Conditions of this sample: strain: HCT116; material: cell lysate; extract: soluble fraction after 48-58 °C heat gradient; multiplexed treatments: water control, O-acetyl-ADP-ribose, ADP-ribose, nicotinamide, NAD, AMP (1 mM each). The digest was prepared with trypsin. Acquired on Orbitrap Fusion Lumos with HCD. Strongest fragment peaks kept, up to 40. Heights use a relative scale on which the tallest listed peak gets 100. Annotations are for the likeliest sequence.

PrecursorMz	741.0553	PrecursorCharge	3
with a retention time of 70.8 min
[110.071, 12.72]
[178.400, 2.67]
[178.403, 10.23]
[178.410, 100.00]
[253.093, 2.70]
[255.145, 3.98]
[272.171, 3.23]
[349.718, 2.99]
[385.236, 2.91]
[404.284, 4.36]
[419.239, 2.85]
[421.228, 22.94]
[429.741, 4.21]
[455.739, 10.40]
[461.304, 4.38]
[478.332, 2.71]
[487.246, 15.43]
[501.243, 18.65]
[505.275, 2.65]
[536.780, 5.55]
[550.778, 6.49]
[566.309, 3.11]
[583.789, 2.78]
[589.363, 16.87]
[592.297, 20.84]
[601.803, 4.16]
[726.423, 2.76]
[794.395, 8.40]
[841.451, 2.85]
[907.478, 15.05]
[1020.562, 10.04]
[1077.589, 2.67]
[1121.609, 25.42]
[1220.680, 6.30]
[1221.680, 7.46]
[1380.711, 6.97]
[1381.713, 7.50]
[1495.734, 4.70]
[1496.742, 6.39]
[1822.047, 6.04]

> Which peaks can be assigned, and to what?
1121.609 (y9), 421.228 (b5(2+)), 592.297 (b8-H2O(2+)), 501.243 (b6(2+)), 589.363 (b3), 907.478 (y7), 110.071 (immonium H), 1020.562 (y8), 794.395 (y6), 1381.713 (y11 M+1), 1221.680 (y10 M+1), 1380.711 (y11), 550.778 (b7(2+)), 1496.742 (y12 M+1), 1220.680 (y10), 1495.734 (y12), 461.304 (b2), 404.284 (b1), 255.145 (y2-NH3), 272.171 (y2), 566.309 (y4), 419.239 (y3), 841.451 (b5), 726.423 (b4), 253.093 (internal-HD)

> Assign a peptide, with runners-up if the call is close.
[TMTpro]-VGQHDC[Carbamidomethyl]VTIINNFFPR
Certainty: near certain

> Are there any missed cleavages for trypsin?
None.